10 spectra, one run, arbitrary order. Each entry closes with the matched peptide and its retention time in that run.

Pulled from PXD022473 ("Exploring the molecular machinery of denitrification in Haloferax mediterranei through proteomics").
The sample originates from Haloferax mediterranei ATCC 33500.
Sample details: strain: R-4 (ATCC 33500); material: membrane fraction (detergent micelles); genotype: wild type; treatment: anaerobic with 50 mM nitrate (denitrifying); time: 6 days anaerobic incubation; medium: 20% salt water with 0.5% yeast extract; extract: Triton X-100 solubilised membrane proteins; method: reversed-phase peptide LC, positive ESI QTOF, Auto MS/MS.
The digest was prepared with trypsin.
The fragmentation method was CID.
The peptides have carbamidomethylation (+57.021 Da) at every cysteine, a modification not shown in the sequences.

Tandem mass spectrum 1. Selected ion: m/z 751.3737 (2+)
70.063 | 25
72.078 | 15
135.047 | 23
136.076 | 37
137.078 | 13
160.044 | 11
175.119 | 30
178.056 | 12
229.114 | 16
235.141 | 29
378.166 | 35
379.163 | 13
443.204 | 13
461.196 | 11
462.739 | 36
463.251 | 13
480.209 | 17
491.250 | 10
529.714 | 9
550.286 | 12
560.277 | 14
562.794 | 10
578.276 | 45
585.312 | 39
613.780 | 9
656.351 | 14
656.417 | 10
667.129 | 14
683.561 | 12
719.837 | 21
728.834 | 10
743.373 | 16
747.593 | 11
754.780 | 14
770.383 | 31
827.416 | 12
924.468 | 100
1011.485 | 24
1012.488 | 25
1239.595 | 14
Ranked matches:
1. YVDLSPGNAPQNAR - 99%
Ions assigned:
70.063 | 25 [imm(P)]
72.078 | 15 [imm(V)]
135.047 | 23 [n/a]
136.076 | 37 [imm(Y)]
137.078 | 13 [n/a]
160.044 | 11 [n/a]
175.119 | 30 [y1]
178.056 | 12 [n/a]
229.114 | 16 [n/a]
235.141 | 29 [a2]
378.166 | 35 [b3]
379.163 | 13 [n/a]
443.204 | 13 [n/a]
461.196 | 11 [n/a]
462.739 | 36 [y9^2+]
463.251 | 13 [a4]
480.209 | 17 [n/a]
491.250 | 10 [b4]
529.714 | 9 [n/a]
550.286 | 12 [a5]
560.277 | 14 [b5-H2O]
562.794 | 10 [y11^2+]
578.276 | 45 [b5]
585.312 | 39 [y5]
613.780 | 9 [n/a]
656.351 | 14 [y6]
656.417 | 10 [n/a]
667.129 | 14 [n/a]
683.561 | 12 [n/a]
719.837 | 21 [n/a]
728.834 | 10 [n/a]
743.373 | 16 [n/a]
747.593 | 11 [n/a]
754.780 | 14 [n/a]
770.383 | 31 [y7]
827.416 | 12 [y8]
924.468 | 100 [y9]
1011.485 | 24 [y10]
1012.488 | 25 [y10 isotope]
1239.595 | 14 [y12]
RT (min): 38.3

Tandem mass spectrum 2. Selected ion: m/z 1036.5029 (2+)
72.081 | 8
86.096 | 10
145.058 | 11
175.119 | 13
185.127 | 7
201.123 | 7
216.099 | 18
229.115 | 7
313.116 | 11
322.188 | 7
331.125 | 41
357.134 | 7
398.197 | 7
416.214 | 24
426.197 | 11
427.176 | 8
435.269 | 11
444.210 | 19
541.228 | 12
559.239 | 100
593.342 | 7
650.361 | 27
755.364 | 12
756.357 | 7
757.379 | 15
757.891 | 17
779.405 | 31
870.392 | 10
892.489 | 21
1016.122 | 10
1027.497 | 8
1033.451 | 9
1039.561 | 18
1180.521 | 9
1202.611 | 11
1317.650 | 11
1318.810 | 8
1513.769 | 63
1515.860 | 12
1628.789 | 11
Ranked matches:
1. SGADLDPVDYFIEGGTLFR - 99%
Ions assigned:
72.081 | 8 [imm(V)]
86.096 | 10 [imm(L/I)]
145.058 | 11 [b2]
175.119 | 13 [y1]
185.127 | 7 [n/a]
201.123 | 7 [n/a]
216.099 | 18 [b3]
229.115 | 7 [n/a]
313.116 | 11 [b4-H2O]
322.188 | 7 [y2]
331.125 | 41 [b4]
357.134 | 7 [n/a]
398.197 | 7 [n/a]
416.214 | 24 [a5]
426.197 | 11 [b5-H2O]
427.176 | 8 [n/a]
435.269 | 11 [y3]
444.210 | 19 [b5]
541.228 | 12 [b6-H2O]
559.239 | 100 [b6]
593.342 | 7 [y5]
650.361 | 27 [y6]
755.364 | 12 [b8]
756.357 | 7 [n/a]
757.379 | 15 [y13^2+]
757.891 | 17 [n/a]
779.405 | 31 [y7]
870.392 | 10 [b9]
892.489 | 21 [y8]
1016.122 | 10 [n/a]
1027.497 | 8 [parent-H2O^2+]
1033.451 | 9 [b10]
1039.561 | 18 [y9]
1180.521 | 9 [b11]
1202.611 | 11 [y10]
1317.650 | 11 [y11]
1318.810 | 8 [n/a]
1513.769 | 63 [y13]
1515.860 | 12 [n/a]
1628.789 | 11 [y14]
RT (min): 117.6

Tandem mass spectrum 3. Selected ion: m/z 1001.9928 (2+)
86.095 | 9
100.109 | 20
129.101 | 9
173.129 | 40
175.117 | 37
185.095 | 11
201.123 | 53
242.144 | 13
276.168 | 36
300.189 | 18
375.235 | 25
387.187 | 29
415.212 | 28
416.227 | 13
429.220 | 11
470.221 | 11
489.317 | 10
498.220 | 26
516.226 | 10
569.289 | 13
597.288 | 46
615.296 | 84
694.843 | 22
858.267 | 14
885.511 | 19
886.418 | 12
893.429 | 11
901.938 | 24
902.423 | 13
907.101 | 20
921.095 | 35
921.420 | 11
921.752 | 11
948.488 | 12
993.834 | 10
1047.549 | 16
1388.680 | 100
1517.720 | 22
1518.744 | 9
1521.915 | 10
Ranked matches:
1. TVVDAEPDEVCTQALVTR - 99%
Ions assigned:
86.095 | 9 [imm(L/I)]
100.109 | 20 [n/a]
129.101 | 9 [n/a]
173.129 | 40 [a2]
175.117 | 37 [y1]
185.095 | 11 [n/a]
201.123 | 53 [b2]
242.144 | 13 [n/a]
276.168 | 36 [y2]
300.189 | 18 [b3]
375.235 | 25 [y3]
387.187 | 29 [n/a]
415.212 | 28 [b4]
416.227 | 13 [n/a]
429.220 | 11 [n/a]
470.221 | 11 [n/a]
489.317 | 10 [n/a]
498.220 | 26 [n/a]
516.226 | 10 [n/a]
569.289 | 13 [n/a]
597.288 | 46 [b6-H2O]
615.296 | 84 [b6]
694.843 | 22 [y12^2+]
858.267 | 14 [n/a]
885.511 | 19 [n/a]
886.418 | 12 [n/a]
893.429 | 11 [y16-NH3^2+]
901.938 | 24 [y16^2+]
902.423 | 13 [n/a]
907.101 | 20 [n/a]
921.095 | 35 [n/a]
921.420 | 11 [n/a]
921.752 | 11 [n/a]
948.488 | 12 [y8]
993.834 | 10 [n/a]
1047.549 | 16 [y9]
1388.680 | 100 [y12]
1517.720 | 22 [y13]
1518.744 | 9 [n/a]
1521.915 | 10 [n/a]
RT (min): 59.2

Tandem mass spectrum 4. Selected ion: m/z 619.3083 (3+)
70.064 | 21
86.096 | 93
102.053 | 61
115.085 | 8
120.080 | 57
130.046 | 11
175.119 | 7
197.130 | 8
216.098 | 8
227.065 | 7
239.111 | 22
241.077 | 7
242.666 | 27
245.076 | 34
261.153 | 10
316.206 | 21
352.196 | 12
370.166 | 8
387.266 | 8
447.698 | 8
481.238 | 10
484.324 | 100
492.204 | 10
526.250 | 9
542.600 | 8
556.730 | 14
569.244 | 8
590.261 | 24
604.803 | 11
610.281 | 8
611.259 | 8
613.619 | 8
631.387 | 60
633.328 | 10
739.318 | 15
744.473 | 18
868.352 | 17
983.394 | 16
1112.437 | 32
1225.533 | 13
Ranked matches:
1. THIEEEEDELFPIVR - 99%
Ions assigned:
70.064 | 21 [imm(P)]
86.096 | 93 [imm(L/I)]
102.053 | 61 [imm(E)]
115.085 | 8 [n/a]
120.080 | 57 [imm(F)]
130.046 | 11 [n/a]
175.119 | 7 [y1]
197.130 | 8 [n/a]
216.098 | 8 [n/a]
227.065 | 7 [int ED-H2O]
239.111 | 22 [b2]
241.077 | 7 [n/a]
242.666 | 27 [y4^2+]
245.076 | 34 [int ED]
261.153 | 10 [n/a]
316.206 | 21 [y5^2+]
352.196 | 12 [b3]
370.166 | 8 [b6^2+]
387.266 | 8 [y3]
447.698 | 8 [n/a]
481.238 | 10 [b4]
484.324 | 100 [y4]
492.204 | 10 [b8^2+]
526.250 | 9 [n/a]
542.600 | 8 [n/a]
556.730 | 14 [b9^2+]
569.244 | 8 [n/a]
590.261 | 24 [n/a]
604.803 | 11 [n/a]
610.281 | 8 [b5]
611.259 | 8 [n/a]
613.619 | 8 [n/a]
631.387 | 60 [y5]
633.328 | 10 [n/a]
739.318 | 15 [b6]
744.473 | 18 [y6]
868.352 | 17 [b7]
983.394 | 16 [b8]
1112.437 | 32 [b9]
1225.533 | 13 [b10]
RT (min): 74.6

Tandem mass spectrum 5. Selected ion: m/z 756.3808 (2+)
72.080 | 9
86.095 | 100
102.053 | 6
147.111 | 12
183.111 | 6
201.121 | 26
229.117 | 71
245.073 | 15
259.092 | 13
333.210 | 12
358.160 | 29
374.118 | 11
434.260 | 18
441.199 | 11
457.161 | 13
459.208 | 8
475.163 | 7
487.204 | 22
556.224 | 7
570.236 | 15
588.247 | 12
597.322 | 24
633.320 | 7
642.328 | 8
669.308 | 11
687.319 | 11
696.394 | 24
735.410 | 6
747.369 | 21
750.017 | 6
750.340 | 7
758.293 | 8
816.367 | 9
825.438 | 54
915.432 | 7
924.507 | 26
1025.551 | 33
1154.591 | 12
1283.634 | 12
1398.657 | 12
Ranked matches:
1. IDEETVEVYTSVK - 99%
Ions assigned:
72.080 | 9 [imm(V)]
86.095 | 100 [imm(L/I)]
102.053 | 6 [n/a]
147.111 | 12 [y1]
183.111 | 6 [n/a]
201.121 | 26 [a2]
229.117 | 71 [b2]
245.073 | 15 [n/a]
259.092 | 13 [int EE]
333.210 | 12 [y3]
358.160 | 29 [b3]
374.118 | 11 [int DEE]
434.260 | 18 [y4]
441.199 | 11 [n/a]
457.161 | 13 [n/a]
459.208 | 8 [a4]
475.163 | 7 [int DEET]
487.204 | 22 [b4]
556.224 | 7 [n/a]
570.236 | 15 [b5-H2O]
588.247 | 12 [b5]
597.322 | 24 [y5]
633.320 | 7 [y11-H2O^2+]
642.328 | 8 [y11^2+]
669.308 | 11 [b6-H2O]
687.319 | 11 [b6]
696.394 | 24 [y6]
735.410 | 6 [n/a]
747.369 | 21 [parent-H2O^2+]
750.017 | 6 [n/a]
750.340 | 7 [n/a]
758.293 | 8 [n/a]
816.367 | 9 [b7]
825.438 | 54 [y7]
915.432 | 7 [b8]
924.507 | 26 [y8]
1025.551 | 33 [y9]
1154.591 | 12 [y10]
1283.634 | 12 [y11]
1398.657 | 12 [y12]
RT (min): 55.2

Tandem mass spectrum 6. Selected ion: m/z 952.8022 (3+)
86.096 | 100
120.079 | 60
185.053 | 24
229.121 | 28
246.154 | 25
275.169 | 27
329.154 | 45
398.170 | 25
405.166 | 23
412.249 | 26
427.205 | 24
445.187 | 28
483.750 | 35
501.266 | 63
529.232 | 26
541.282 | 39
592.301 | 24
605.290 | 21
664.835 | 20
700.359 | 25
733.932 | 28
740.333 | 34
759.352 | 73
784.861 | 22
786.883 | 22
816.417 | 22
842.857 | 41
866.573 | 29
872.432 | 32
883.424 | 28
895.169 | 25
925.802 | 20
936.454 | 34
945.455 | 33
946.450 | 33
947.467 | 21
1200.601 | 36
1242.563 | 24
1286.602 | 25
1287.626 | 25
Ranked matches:
1. RGDPANEILSFAGEIDADLISMGTHAR - 99%
Ions assigned:
86.096 | 100 [imm(L/I)]
120.079 | 60 [imm(F)]
185.053 | 24 [n/a]
229.121 | 28 [n/a]
246.154 | 25 [y2]
275.169 | 27 [n/a]
329.154 | 45 [b3]
398.170 | 25 [n/a]
405.166 | 23 [n/a]
412.249 | 26 [n/a]
427.205 | 24 [b8^2+]
445.187 | 28 [n/a]
483.750 | 35 [b9^2+]
501.266 | 63 [n/a]
529.232 | 26 [n/a]
541.282 | 39 [y5]
592.301 | 24 [b11-NH3^2+]
605.290 | 21 [n/a]
664.835 | 20 [b13^2+]
700.359 | 25 [y13^2+]
733.932 | 28 [n/a]
740.333 | 34 [b7]
759.352 | 73 [y7]
784.861 | 22 [y15-NH3^2+]
786.883 | 22 [n/a]
816.417 | 22 [n/a]
842.857 | 41 [n/a]
866.573 | 29 [n/a]
872.432 | 32 [y8]
883.424 | 28 [n/a]
895.169 | 25 [n/a]
925.802 | 20 [n/a]
936.454 | 34 [b18^2+]
945.455 | 33 [n/a]
946.450 | 33 [n/a]
947.467 | 21 [n/a]
1200.601 | 36 [b11]
1242.563 | 24 [n/a]
1286.602 | 25 [y12]
1287.626 | 25 [n/a]
RT (min): 129.3

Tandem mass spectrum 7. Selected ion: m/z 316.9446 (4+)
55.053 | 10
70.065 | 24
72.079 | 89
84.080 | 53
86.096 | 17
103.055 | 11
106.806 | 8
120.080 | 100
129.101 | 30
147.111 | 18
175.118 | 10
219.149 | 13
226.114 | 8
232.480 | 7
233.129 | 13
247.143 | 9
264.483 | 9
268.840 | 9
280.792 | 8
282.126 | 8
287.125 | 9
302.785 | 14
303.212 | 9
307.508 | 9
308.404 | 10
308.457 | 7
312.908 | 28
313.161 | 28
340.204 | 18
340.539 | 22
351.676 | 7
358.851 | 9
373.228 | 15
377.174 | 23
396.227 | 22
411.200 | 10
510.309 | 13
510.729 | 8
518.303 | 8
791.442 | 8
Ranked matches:
1. FVVKPYLDKR - 85%
2. something unlisted - 15%
Ions assigned:
55.053 | 10 [n/a]
70.065 | 24 [imm(P)]
72.079 | 89 [imm(V)]
84.080 | 53 [imm(K-NH3)]
86.096 | 17 [imm(L/I)]
103.055 | 11 [n/a]
106.806 | 8 [n/a]
120.080 | 100 [imm(F)]
129.101 | 30 [n/a]
147.111 | 18 [n/a]
175.118 | 10 [y1]
219.149 | 13 [a2]
226.114 | 8 [n/a]
232.480 | 7 [n/a]
233.129 | 13 [n/a]
247.143 | 9 [b2]
264.483 | 9 [y6^3+]
268.840 | 9 [n/a]
280.792 | 8 [n/a]
282.126 | 8 [n/a]
287.125 | 9 [n/a]
302.785 | 14 [n/a]
303.212 | 9 [y2]
307.508 | 9 [n/a]
308.404 | 10 [n/a]
308.457 | 7 [n/a]
312.908 | 28 [n/a]
313.161 | 28 [n/a]
340.204 | 18 [y8^3+]
340.539 | 22 [y8^3+ isotope]
351.676 | 7 [n/a]
358.851 | 9 [n/a]
373.228 | 15 [y9^3+]
377.174 | 23 [n/a]
396.227 | 22 [y6^2+]
411.200 | 10 [n/a]
510.309 | 13 [n/a]
510.729 | 8 [n/a]
518.303 | 8 [n/a]
791.442 | 8 [y6]
RT (min): 41.3

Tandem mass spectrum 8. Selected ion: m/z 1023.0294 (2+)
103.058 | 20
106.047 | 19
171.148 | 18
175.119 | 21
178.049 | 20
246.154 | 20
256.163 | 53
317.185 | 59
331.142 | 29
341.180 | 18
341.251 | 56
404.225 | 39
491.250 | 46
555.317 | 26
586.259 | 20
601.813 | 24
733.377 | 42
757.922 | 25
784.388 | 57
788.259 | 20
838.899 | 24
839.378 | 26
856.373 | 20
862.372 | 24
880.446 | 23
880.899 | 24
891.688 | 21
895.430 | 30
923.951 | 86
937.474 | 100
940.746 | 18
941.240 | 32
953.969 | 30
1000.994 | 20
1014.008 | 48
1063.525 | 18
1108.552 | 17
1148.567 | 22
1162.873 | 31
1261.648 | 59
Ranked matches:
1. VVGIGENDPQVGFELSSAAR - 99%
Ions assigned:
103.058 | 20 [n/a]
106.047 | 19 [n/a]
171.148 | 18 [a2]
175.119 | 21 [y1]
178.049 | 20 [n/a]
246.154 | 20 [y2]
256.163 | 53 [b3]
317.185 | 59 [n/a]
331.142 | 29 [n/a]
341.180 | 18 [n/a]
341.251 | 56 [n/a]
404.225 | 39 [y4]
491.250 | 46 [y5]
555.317 | 26 [b6]
586.259 | 20 [n/a]
601.813 | 24 [n/a]
733.377 | 42 [y7]
757.922 | 25 [n/a]
784.388 | 57 [b8]
788.259 | 20 [n/a]
838.899 | 24 [y16^2+]
839.378 | 26 [n/a]
856.373 | 20 [n/a]
862.372 | 24 [n/a]
880.446 | 23 [y8]
880.899 | 24 [n/a]
891.688 | 21 [n/a]
895.430 | 30 [y17^2+]
923.951 | 86 [y18^2+]
937.474 | 100 [y9]
940.746 | 18 [n/a]
941.240 | 32 [n/a]
953.969 | 30 [n/a]
1000.994 | 20 [n/a]
1014.008 | 48 [parent-H2O^2+]
1063.525 | 18 [n/a]
1108.552 | 17 [b11]
1148.567 | 22 [b12-NH3]
1162.873 | 31 [n/a]
1261.648 | 59 [y12]
RT (min): 73.1

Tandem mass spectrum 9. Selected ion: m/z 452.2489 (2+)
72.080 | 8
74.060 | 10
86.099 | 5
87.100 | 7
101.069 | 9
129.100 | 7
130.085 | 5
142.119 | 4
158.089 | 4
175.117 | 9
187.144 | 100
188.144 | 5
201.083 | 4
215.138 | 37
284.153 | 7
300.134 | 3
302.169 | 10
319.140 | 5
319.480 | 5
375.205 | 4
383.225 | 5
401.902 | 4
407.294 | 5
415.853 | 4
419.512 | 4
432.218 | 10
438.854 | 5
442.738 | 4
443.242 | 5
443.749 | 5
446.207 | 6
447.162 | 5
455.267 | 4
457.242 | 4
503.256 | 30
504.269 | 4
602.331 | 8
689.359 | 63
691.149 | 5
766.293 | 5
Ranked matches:
1. TLSVAGAER - 99%
Ions assigned:
72.080 | 8 [imm(V)]
74.060 | 10 [a1]
86.099 | 5 [imm(L/I)]
87.100 | 7 [n/a]
101.069 | 9 [n/a]
129.100 | 7 [n/a]
130.085 | 5 [n/a]
142.119 | 4 [n/a]
158.089 | 4 [n/a]
175.117 | 9 [y1]
187.144 | 100 [a2]
188.144 | 5 [n/a]
201.083 | 4 [n/a]
215.138 | 37 [b2]
284.153 | 7 [n/a]
300.134 | 3 [n/a]
302.169 | 10 [b3]
319.140 | 5 [n/a]
319.480 | 5 [n/a]
375.205 | 4 [y3]
383.225 | 5 [b4-H2O]
401.902 | 4 [n/a]
407.294 | 5 [n/a]
415.853 | 4 [n/a]
419.512 | 4 [n/a]
432.218 | 10 [y4]
438.854 | 5 [n/a]
442.738 | 4 [n/a]
443.242 | 5 [parent-H2O^2+]
443.749 | 5 [n/a]
446.207 | 6 [n/a]
447.162 | 5 [n/a]
455.267 | 4 [n/a]
457.242 | 4 [n/a]
503.256 | 30 [y5]
504.269 | 4 [n/a]
602.331 | 8 [y6]
689.359 | 63 [y7]
691.149 | 5 [n/a]
766.293 | 5 [n/a]
RT (min): 25.4

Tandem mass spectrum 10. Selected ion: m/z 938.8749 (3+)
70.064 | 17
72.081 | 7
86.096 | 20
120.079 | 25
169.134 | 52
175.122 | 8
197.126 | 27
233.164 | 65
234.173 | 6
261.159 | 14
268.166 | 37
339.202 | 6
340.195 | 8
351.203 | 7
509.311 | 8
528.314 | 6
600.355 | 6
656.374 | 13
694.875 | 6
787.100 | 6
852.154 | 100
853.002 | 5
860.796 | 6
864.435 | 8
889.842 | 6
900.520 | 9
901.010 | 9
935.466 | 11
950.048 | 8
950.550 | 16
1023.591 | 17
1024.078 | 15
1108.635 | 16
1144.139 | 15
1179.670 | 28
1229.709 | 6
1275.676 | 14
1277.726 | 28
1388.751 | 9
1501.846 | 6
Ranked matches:
1. FIPVAAGLFVAQVLLGGLLAHFYIER - 99%
Ions assigned:
70.064 | 17 [imm(P)]
72.081 | 7 [imm(V)]
86.096 | 20 [imm(L/I)]
120.079 | 25 [imm(F)]
169.134 | 52 [int PV-CO]
175.122 | 8 [y1]
197.126 | 27 [int PV]
233.164 | 65 [a2]
234.173 | 6 [n/a]
261.159 | 14 [b2]
268.166 | 37 [int PVA]
339.202 | 6 [int PVAA]
340.195 | 8 [b3-H2O]
351.203 | 7 [n/a]
509.311 | 8 [n/a]
528.314 | 6 [b5]
600.355 | 6 [n/a]
656.374 | 13 [b7]
694.875 | 6 [y12^2+]
787.100 | 6 [n/a]
852.154 | 100 [y24^3+]
853.002 | 5 [n/a]
860.796 | 6 [n/a]
864.435 | 8 [y6]
889.842 | 6 [y25^3+]
900.520 | 9 [y16^2+]
901.010 | 9 [n/a]
935.466 | 11 [y7]
950.048 | 8 [y17^2+]
950.550 | 16 [y17^2+ isotope]
1023.591 | 17 [y18^2+]
1024.078 | 15 [n/a]
1108.635 | 16 [y20^2+]
1144.139 | 15 [y21^2+]
1179.670 | 28 [y22^2+]
1229.709 | 6 [n/a]
1275.676 | 14 [y11]
1277.726 | 28 [y24^2+]
1388.751 | 9 [y12]
1501.846 | 6 [y13]
RT (min): 145.6